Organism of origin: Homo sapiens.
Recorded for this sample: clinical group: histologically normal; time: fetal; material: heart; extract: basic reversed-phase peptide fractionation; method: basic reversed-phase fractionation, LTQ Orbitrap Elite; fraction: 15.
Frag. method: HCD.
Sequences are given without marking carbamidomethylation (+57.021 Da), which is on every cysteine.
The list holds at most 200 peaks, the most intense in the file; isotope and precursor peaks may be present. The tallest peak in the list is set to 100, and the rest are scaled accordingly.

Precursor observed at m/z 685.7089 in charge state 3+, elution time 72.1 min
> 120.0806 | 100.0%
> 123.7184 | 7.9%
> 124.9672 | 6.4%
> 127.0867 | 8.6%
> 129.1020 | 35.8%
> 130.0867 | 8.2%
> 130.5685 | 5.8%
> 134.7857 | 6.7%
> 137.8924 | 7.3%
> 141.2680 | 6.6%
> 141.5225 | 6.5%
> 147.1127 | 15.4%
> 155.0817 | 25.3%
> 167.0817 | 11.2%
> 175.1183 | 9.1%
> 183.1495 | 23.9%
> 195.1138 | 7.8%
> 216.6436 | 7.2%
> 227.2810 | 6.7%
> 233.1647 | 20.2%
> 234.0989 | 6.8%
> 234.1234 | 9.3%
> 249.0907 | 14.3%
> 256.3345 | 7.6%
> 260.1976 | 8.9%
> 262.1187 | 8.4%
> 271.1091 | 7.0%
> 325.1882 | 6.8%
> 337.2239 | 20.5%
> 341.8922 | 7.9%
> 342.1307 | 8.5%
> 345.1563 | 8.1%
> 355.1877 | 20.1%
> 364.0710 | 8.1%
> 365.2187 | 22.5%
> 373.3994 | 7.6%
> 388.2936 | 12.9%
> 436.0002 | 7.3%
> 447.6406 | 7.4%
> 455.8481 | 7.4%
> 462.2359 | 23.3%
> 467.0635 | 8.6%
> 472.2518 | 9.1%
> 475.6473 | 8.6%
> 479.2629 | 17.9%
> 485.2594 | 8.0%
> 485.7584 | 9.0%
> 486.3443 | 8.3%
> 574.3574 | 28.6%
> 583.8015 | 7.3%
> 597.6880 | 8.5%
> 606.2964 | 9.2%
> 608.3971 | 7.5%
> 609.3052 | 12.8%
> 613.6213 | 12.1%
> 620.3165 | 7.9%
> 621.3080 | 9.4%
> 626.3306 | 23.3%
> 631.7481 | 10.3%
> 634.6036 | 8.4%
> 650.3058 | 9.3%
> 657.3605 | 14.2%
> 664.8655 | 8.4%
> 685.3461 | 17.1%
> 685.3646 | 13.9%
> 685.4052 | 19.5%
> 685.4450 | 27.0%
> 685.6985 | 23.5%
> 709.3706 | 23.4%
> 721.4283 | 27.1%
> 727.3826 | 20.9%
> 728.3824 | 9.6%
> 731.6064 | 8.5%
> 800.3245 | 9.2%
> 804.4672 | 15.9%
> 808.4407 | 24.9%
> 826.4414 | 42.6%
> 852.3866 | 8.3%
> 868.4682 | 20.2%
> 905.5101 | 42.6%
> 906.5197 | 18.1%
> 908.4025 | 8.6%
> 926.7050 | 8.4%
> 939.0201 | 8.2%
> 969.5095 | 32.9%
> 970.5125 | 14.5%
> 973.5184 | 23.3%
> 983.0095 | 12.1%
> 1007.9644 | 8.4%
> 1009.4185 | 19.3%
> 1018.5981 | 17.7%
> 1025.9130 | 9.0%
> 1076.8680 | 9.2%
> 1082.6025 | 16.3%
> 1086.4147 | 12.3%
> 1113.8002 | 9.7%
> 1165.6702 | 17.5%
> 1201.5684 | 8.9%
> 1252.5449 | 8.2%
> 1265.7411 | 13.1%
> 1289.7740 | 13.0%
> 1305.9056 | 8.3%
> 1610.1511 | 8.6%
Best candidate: PGPINFTVFLTM[Oxidation]FGEKLK
Assignment confidence: 0.90
Modified residues: oxidation on M12; Monoisotopic mass: 2054.0911 Da; Bonds covered: 14 of 17; Neutral mass: 2054.105 Da; Residues whose order the peaks leave open: P1-G2, P3-I4, G14-E15
Annotated peaks: 147.11 -> y1+, 260.20 -> y2+, 388.29 -> y3+, 574.36 -> y5+, 721.43 -> y6+, 868.47 -> y7+, 969.51 -> y8+, 485.26 -> y8++, 1082.60 -> y9+, 664.87 -> y11++, 155.08 -> b2+, 365.22 -> b4+, 479.26 -> b5+, 626.33 -> b6+, 727.38 -> b7+, 826.44 -> b8+, 973.52 -> b9+, 129.10 -> y1-H2O+, 130.09 -> y1-NH3+, 804.47 -> y7-CH4SO+, 905.51 -> y8-CH4SO+, 1018.60 -> y9-CH4SO+, 1165.67 -> y10-CH4SO+, 234.12 -> b3-H2O+, 462.24 -> b5-NH3+, 609.31 -> b6-NH3+, 709.37 -> b7-H2O+, 808.44 -> b8-H2O+, 127.09 -> a2+, 337.22 -> a4+, 249.09 -> int(TM[Oxidation]), 262.12 -> int(NF), 325.19 -> int(PIN), 120.08 -> immonium F, 485.76 -> y8++ isotope, 728.38 -> b7+ isotope, 906.52 -> y8-CH4SO+ isotope, 970.51 -> y8+ isotope